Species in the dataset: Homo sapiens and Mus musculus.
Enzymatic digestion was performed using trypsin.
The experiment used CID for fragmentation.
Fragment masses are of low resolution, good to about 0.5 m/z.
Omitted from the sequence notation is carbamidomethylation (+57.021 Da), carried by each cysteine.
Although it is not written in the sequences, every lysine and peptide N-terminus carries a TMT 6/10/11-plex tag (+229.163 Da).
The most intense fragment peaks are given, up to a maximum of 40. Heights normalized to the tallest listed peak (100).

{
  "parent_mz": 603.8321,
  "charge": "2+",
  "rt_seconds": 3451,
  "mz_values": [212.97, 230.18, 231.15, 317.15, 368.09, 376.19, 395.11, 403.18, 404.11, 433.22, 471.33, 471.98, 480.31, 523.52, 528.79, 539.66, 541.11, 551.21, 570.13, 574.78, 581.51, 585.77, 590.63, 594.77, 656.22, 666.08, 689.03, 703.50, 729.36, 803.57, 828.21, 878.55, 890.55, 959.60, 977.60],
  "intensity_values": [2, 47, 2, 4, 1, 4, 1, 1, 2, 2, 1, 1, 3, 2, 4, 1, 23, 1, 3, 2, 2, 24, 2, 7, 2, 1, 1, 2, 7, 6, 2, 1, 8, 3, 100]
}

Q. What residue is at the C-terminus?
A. Asparagine [N].

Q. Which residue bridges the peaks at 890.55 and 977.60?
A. The step is 87.05; serine (S) has residue mass 87.03 and matches it.

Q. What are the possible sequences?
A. VIVDFSSPN, probability 99%

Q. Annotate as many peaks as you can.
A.
y2	230.18
y3	317.15
y4	404.11
b3	541.11
b4	656.22
b5	803.57
b6	890.55
b7	977.60
y2-17	212.97
b7-18	959.60
precursor-18^2	594.77

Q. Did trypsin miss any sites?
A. Zero missed sites.

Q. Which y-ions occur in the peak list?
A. y2, y3 and y4.

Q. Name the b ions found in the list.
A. b3, b4, b5, b6 and b7.

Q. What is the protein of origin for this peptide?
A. Arginine--tRNA ligase, cytoplasmic (RARS1, P54136, Homo sapiens), residues 194 to 202 (not unique: other genes encoding it, 1).